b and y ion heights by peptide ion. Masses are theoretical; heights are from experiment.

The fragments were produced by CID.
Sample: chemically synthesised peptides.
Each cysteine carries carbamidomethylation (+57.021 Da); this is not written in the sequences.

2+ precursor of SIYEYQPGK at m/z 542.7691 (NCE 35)
201.123 = 17% "b2"
204.134 = 1% "y2"
215.126 = 1% "y4^2+"
301.187 = 30% "y3"
361.179 = 1% "y6^2+"
364.187 = 6% "b3"
429.246 = 7% "y4"
442.711 = 54% "y7^2+"
493.229 = 9% "b4"
499.253 = 2% "y8^2+"
592.309 = 19% "y5"
656.293 = 7% "b5"
721.352 = 18% "y6"
784.351 = 20% "b6"
881.404 = 1% "b7"
884.415 = 100% "y7"
938.425 = 1% "b8"
997.499 = 1% "y8"

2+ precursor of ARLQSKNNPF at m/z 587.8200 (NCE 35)
166.086 = 1% "y1"
228.146 = 3% "b2"
263.139 = 90% "y2"
310.164 = 1% "y5^2+"
341.230 = 3% "b3"
377.182 = 7% "y3"
399.733 = 5% "b7^2+"
456.754 = 25% "b8^2+"
469.288 = 21% "b4"
474.251 = 7% "y8^2+"
491.225 = 12% "y4"
505.281 = 66% "b9^2+"
552.301 = 3% "y9^2+"
556.320 = 20% "b5"
619.320 = 2% "y5"
684.415 = 20% "b6"
706.352 = 8% "y6"
798.458 = 16% "b7"
834.410 = 2% "y7"
912.501 = 100% "b8"
947.495 = 5% "y8"
1009.554 = 1% "b9"

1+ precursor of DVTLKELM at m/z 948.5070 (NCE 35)
263.142 = 1% "y2"
316.150 = 5% "b3"
392.185 = 1% "y3"
429.234 = 9% "b4"
520.280 = 10% "y4"
557.329 = 7% "b5"
633.364 = 8% "y5"
686.372 = 50% "b6"
734.412 = 9% "y6"
799.456 = 100% "b7"
833.480 = 8% "y7"

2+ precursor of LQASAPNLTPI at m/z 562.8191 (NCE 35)
229.155 = 61% "y2"
242.150 = 3% "b2"
313.187 = 3% "b3"
330.202 = 21% "y3"
400.219 = 6% "b4"
443.286 = 3% "y4"
471.256 = 29% "b5"
557.329 = 1% "y5"
568.309 = 1% "b6"
654.382 = 42% "y6"
682.352 = 3% "b7"
725.419 = 9% "y7"
795.436 = 28% "b8"
812.451 = 4% "y8"
883.488 = 4% "y9"
896.484 = 100% "b9"
993.536 = 1% "b10"
1011.547 = 4% "y10"

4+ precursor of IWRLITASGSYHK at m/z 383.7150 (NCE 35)
142.589 = 1% "y2^2+"
147.113 = 1% "y1"
149.750 = 1% "y3^3+"
224.121 = 1% "y3^2+"
228.640 = 1% "b3^2+"
250.457 = 1% "y7^3+"
267.637 = 1% "y4^2+"
284.140 = 4% "y8^3+"
284.172 = 4% "y2"
285.182 = 2% "b4^2+"
296.148 = 2% "y5^2+"
300.171 = 2% "b2"
321.835 = 2% "y9^3+"
339.664 = 6% "y6^2+"
341.724 = 4% "b5^2+"
359.529 = 1% "y10^3+"
375.182 = 12% "y7^2+"
392.247 = 1% "b6^2+"
411.563 = 14% "y11^3+"
425.706 = 13% "y8^2+"
427.766 = 1% "b7^2+"
447.235 = 3% "y3"
456.272 = 2% "b3"
462.582 = 3% "b12^3+"
471.282 = 1% "b8^2+"
473.589 = 100% "y12^3+"
482.248 = 3% "y9^2+"
499.793 = 1% "b9^2+"
534.267 = 2% "y4"
538.790 = 1% "y10^2+"
543.309 = 1% "b10^2+"
569.356 = 4% "b4"
591.289 = 4% "y5"
678.321 = 6% "y6"
682.440 = 1% "b5"
693.370 = 1% "b12^2+"
749.358 = 1% "y7"
783.488 = 1% "b6"
850.405 = 1% "y8"
854.525 = 1% "b7"
941.557 = 1% "b8"
998.578 = 1% "b9"
1085.610 = 1% "b10"

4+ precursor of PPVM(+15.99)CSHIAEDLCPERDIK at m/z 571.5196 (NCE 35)
188.116 = 1% "y3^2+"
195.113 = 1% "b2"
253.145 = 1% "y6^3+"
260.197 = 10% "y2"
266.166 = 1% "y4^2+"
294.181 = 1% "b3"
330.687 = 1% "y5^2+"
344.183 = 1% "y8^3+"
375.224 = 1% "y3"
379.214 = 1% "y6^2+"
382.525 = 1% "y9^3+"
413.173 = 5% "b7^2+"
441.217 = 1% "b4"
449.219 = 1% "y11^3+"
459.229 = 1% "y7^2+"
469.715 = 4% "b8^2+"
486.913 = 1% "y12^3+"
505.233 = 3% "b9^2+"
515.771 = 6% "y8^2+"
531.325 = 1% "y4"
532.600 = 1% "y13^3+"
601.247 = 1% "b5"
627.268 = 13% "b11^2+"
636.952 = 1% "b16^3+"
637.806 = 2% "y10^2+"
660.367 = 1% "y5"
673.324 = 4% "y11^2+"
675.294 = 100% "b17^3+"
683.810 = 5% "b12^2+"
688.279 = 1% "b6"
696.989 = 1% "y17^3+"
712.989 = 1% "b18^3+"
729.339 = 7% "y18^3+"
729.867 = 7% "y12^2+"
757.420 = 4% "y6"
763.825 = 1% "b13^2+"
798.396 = 1% "y13^2+"
812.352 = 1% "b14^2+"
825.338 = 3% "b7"
841.912 = 1% "y14^2+"
876.873 = 1% "b15^2+"
917.451 = 1% "y7"
921.927 = 1% "y15^2+"
938.422 = 1% "b8"
954.924 = 1% "b16^2+"
1009.459 = 1% "b9"
1012.437 = 1% "b17^2+"
1030.535 = 1% "y8"
1044.979 = 1% "y17^2+"
1093.506 = 1% "y18^2+"
1138.502 = 1% "b10"
1145.562 = 1% "y9"
1253.529 = 1% "b11"
1345.642 = 1% "y11"
1526.644 = 1% "b13"

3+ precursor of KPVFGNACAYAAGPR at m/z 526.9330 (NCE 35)
163.115 = 1% "b3^2+"
175.119 = 2% "y1"
226.155 = 1% "b2"
236.137 = 3% "y5^2+"
265.160 = 1% "b5^2+"
272.172 = 9% "y2"
317.669 = 35% "y6^2+"
322.182 = 1% "b6^2+"
325.223 = 6% "b3"
329.193 = 99% "y3"
353.188 = 7% "y7^2+"
357.700 = 8% "b7^2+"
400.230 = 94% "y4"
433.203 = 17% "y8^2+"
437.716 = 27% "b8^2+"
468.721 = 7% "y9^2+"
471.267 = 78% "y5"
472.292 = 20% "b4"
473.234 = 53% "b9^2+"
554.254 = 1% "y11^2+"
554.766 = 52% "b10^2+"
590.284 = 100% "b11^2+"
625.803 = 100% "b12^2+"
627.788 = 3% "y12^2+"
634.331 = 56% "y6"
643.356 = 6% "b6"
654.314 = 12% "b13^2+"
677.322 = 4% "y13^2+"
702.840 = 1% "b14^2+"
705.368 = 39% "y7"
714.393 = 9% "b7"
865.398 = 6% "y8"
874.424 = 6% "b8"
936.436 = 1% "y9"
945.461 = 19% "b9"
1108.524 = 2% "b10"
1179.562 = 1% "b11"

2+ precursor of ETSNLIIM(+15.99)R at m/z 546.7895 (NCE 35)
175.119 = 6% "y1"
231.098 = 2% "b2"
318.130 = 1% "b3"
322.154 = 32% "y2"
331.207 = 1% "y5^2+"
388.228 = 3% "y6^2+"
431.744 = 8% "y7^2+"
432.173 = 8% "b4"
435.238 = 100% "y3"
482.268 = 3% "y8^2+"
548.323 = 1% "y4"
658.341 = 8% "b6"
661.407 = 11% "y5"
771.425 = 3% "b7"
775.449 = 5% "y6"
862.482 = 11% "y7"
918.460 = 2% "b8"
963.529 = 1% "y8"

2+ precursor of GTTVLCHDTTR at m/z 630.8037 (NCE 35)
260.124 = 3% "b3"
276.167 = 5% "y2"
315.154 = 4% "y5^2+"
359.193 = 9% "b4"
377.214 = 57% "y3"
385.187 = 2% "b7^2+"
395.169 = 7% "y6^2+"
442.700 = 2% "b8^2+"
472.277 = 11% "b5"
492.241 = 24% "y4"
493.224 = 6% "b9^2+"
501.245 = 37% "y8^2+"
543.748 = 7% "b10^2+"
551.769 = 51% "y9^2+"
602.293 = 42% "y10^2+"
769.366 = 10% "b7"
789.331 = 100% "y6"
884.393 = 28% "b8"
902.415 = 83% "y7"
985.441 = 8% "b9"
1001.483 = 19% "y8"
1086.488 = 5% "b10"
1102.531 = 4% "y9"

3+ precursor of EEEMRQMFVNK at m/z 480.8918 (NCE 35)
147.113 = 2% "y1"
180.616 = 1% "y3^2+"
254.150 = 8% "y4^2+"
259.092 = 1% "b2"
261.156 = 6% "y2"
319.670 = 7% "y5^2+"
338.142 = 2% "b5^2+"
360.224 = 32% "y3"
383.699 = 4% "y6^2+"
402.171 = 2% "b6^2+"
461.750 = 100% "y7^2+"
467.691 = 3% "b7^2+"
507.293 = 79% "y4"
519.176 = 7% "b4"
527.270 = 44% "y8^2+"
541.226 = 1% "b8^2+"
590.760 = 3% "b9^2+"
591.792 = 23% "y9^2+"
638.333 = 27% "y5"
647.781 = 4% "b10^2+"
656.313 = 27% "y10^2+"
675.277 = 3% "b5"
766.392 = 6% "y6"
803.335 = 1% "b6"
922.493 = 1% "y7"
934.376 = 1% "b7"
1053.533 = 1% "y8"
1081.444 = 1% "b8"
1182.576 = 1% "y9"